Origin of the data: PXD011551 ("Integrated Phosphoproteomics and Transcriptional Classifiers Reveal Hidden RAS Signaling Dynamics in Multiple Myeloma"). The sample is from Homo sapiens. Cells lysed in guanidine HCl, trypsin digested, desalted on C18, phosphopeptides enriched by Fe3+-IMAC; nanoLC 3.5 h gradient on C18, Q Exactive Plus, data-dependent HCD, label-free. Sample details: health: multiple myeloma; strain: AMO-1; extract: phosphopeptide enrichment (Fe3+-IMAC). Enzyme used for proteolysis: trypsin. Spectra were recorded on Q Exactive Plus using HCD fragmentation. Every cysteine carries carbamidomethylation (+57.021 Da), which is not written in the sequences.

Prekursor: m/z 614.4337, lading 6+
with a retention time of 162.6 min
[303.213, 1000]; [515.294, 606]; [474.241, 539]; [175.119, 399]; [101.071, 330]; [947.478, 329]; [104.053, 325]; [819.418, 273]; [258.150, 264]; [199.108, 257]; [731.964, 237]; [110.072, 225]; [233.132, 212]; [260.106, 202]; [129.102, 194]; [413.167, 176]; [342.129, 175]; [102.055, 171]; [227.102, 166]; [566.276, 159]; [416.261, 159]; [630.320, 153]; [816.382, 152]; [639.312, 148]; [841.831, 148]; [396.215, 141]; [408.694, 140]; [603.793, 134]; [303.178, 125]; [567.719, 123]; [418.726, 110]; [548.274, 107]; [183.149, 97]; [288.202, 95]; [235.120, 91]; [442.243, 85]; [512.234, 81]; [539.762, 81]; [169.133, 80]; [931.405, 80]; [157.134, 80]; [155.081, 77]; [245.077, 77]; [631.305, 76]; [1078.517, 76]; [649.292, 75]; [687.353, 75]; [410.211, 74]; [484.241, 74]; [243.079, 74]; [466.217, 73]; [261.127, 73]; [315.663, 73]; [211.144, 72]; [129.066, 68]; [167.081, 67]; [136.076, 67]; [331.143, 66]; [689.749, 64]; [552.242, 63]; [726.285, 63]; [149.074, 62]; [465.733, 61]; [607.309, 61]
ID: M[Oxidation]LPHAPGVQMQAIPEDAVHEDS[Phospho]GDEDGEDPDKR - 90%
Elemental formula: C148H230N43O61PS2 | Share of listed intensity explained: 76% | Bonds covered: 13 of 32 | Order not fixed by the main ion series: M1-L2, P3-A5, P6-V8, I13-E25, G27-E28, P30-D31
Peak labels: imm(Q) 101.07; imm(E) 102.06; imm(M) 104.05; imm(H) 110.07; PG internal 155.08; y1 175.12; LP-28 internal 183.15; PE-28 internal 199.11; LP internal 211.14; PE internal 227.10; a2 233.13; PH internal 235.12; ED internal 245.08; y4^2 258.15; QM internal 260.11; b2 261.13; y2 303.21; y5^2 315.66; MQA internal 331.14; PED internal 342.13; y7^2 408.69; b8^2 410.21; PEDA internal 413.17; b9-17^2 465.73; b9^2 474.24; PEDAV internal 512.23; y4 515.29; b10^2 539.76; b5 566.28; b11^2 603.79; y5 630.32; b12^2 639.31; PEDAVH internal 649.29; y7 816.38; b8 819.42; y15-98^2 841.83; y8 931.41; b9 947.48; b10 1078.52